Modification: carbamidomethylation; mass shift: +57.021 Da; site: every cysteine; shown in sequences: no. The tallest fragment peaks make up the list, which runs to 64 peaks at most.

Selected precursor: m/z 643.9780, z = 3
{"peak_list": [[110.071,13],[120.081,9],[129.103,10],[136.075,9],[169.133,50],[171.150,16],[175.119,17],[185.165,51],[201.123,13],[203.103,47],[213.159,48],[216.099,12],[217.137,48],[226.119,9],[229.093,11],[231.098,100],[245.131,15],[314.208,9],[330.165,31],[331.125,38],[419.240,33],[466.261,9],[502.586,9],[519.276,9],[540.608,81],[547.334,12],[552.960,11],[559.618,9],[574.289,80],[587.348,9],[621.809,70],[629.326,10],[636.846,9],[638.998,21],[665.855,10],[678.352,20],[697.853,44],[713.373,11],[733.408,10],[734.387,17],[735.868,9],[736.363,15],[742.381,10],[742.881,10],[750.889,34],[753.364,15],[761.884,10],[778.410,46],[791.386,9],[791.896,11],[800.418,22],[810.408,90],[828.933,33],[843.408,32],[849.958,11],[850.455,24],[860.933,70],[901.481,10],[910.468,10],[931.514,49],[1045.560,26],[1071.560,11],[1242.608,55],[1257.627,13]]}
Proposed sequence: LMSQDIPEDWDKTPVR
How sure: medium
Lower-ranked matches: nothing close
Fragment assignments: y10^2 at 621.81 | y10 at 1242.61 | a2 at 217.14 | y14^2 at 843.41 | y11^2 at 678.35 | y1 at 175.12 | b2 at 245.13 | y7 at 901.48 | y13-17^2 at 791.39 | y12^2 at 735.87

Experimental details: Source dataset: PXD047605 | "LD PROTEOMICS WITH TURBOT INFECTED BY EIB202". The biological material was derived from Scophthalmus maximus. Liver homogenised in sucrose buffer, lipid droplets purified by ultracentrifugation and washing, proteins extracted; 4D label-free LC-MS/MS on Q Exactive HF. Peptides were produced with trypsin as the protease. Tandem mass spectra were obtained on Q Exactive HF by means of HCD fragmentation.